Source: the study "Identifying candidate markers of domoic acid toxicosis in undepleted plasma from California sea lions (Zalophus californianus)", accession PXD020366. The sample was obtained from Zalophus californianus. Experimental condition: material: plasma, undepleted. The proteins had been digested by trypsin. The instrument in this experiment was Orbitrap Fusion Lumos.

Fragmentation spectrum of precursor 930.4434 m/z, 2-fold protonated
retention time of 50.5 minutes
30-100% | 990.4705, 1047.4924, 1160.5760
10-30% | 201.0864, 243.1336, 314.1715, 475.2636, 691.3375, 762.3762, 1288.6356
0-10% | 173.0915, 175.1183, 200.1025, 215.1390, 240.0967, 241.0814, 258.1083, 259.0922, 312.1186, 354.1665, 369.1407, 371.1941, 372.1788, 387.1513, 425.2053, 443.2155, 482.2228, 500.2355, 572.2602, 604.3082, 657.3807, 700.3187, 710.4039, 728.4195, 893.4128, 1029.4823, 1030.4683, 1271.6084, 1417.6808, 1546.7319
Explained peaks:
175.1183	y1
475.2636	y4
604.3082	y5
691.3375	y6
762.3762	y7
893.4128	y8
990.4705	y9
1047.4924	y10
1160.5760	y11
1288.6356	y12
1417.6808	y13
1546.7319	y14
201.0864	b2
314.1715	b3
443.2155	b4
572.2602	b5
700.3187	b6
1029.4823	y10-H2O
1030.4683	y10-NH3
1271.6084	y12-NH3
425.2053	b4-H2O
173.0915	a2
200.1025	internal-QA
215.1390	internal-EL-CO
240.0967	internal-EQ-H2O
241.0814	internal-EE-H2O
243.1336	internal-EL
258.1083	internal-EQ
259.0922	internal-EE
354.1665	internal-ELE-H2O
369.1407	internal-EEQ-H2O
371.1941	internal-EQL
372.1788	internal-ELE
387.1513	internal-EEQ
500.2355	internal-LEEQ
ID: AELEEQLGPMASETQAR
Match probability: 99%
Molecular formula: C76H126N22O30S
Error: -0.5 ppm
Intensity explained: 96%
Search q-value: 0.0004
From protein: Apolipoprotein E (APOE, Q7M2U7)
Organism: Zalophus californianus
Neutral mass: 1858.872 Da